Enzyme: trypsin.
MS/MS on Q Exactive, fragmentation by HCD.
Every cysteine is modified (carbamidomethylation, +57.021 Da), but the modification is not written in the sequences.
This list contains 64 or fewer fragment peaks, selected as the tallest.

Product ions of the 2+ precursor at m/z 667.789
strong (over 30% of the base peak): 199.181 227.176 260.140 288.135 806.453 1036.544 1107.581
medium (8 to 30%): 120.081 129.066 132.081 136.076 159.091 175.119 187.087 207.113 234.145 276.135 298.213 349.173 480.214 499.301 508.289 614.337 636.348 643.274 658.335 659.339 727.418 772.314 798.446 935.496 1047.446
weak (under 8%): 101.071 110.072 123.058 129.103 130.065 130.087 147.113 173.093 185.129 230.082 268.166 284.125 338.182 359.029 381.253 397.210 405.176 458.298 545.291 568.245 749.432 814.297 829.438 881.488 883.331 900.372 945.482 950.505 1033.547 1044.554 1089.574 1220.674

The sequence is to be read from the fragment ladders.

Taking the precursor at m/z 667.789 with its charge of 2+, we get a neutral mass of 1333.563 Da.

For the y series, read from the C-terminus and start from water plus a proton (19.018):
y1 147.113: +128.095 = K
y2 234.145: +87.032 = S
y3 349.173: +115.028 = a mass that would fit D
y4 480.214: +131.041 = M
y5 643.274: +163.060 = Y
y6 772.314: +129.040 = E
y7 900.372: +128.058 = Q
y8 1047.446: +147.074 = F
Subtracting the last y ion from MH+: 287.12 = a gap that fits M + R, or T + W (order open)

What the steps support is [gap 287.12]FQEYM[gap 115.028]SK; they leave the rest open.

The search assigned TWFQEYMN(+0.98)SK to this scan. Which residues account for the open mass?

TW weighs 287.127, for the gap of 287.12.
N(+0.98) weighs 115.027, for the gap of 115.028.
Peptide mass: 1333.565 Da (calculated).

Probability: 0.99
Explained peaks: 101.071 is imm. Q, 120.081 is imm. F, 129.103 is y(1)-H2O, 130.087 is y(1)-NH3, 136.076 is imm. Y, 147.113 is y(1), 159.091 is imm. W, 234.145 is y(2), 260.140 is a(2), 288.135 is b(2), 349.173 is y(3), 405.176 is internal FQE, 480.214 is y(4), 568.245 is internal FQEY, 643.274 is y(5), 772.314 is y(6), 900.372 is y(7), 1047.446 is y(8)